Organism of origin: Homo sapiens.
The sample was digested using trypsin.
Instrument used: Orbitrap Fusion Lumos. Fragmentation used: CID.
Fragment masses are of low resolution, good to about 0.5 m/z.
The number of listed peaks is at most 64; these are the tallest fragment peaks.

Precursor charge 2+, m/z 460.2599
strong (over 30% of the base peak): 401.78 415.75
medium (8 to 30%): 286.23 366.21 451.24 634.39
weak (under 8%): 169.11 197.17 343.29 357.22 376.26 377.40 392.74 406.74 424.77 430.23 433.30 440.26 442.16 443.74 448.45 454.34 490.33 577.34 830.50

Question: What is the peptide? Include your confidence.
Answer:
1. (tmt)-LM(ox)GSPVA, firm, 98%

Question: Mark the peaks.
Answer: 286.23 (y3+), 343.29 (b1+), 451.24 (p-H2O++), 490.33 (b2+), 634.39 (b4+), 830.50 (b6+)

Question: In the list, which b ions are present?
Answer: b1, b2, b4 and b6.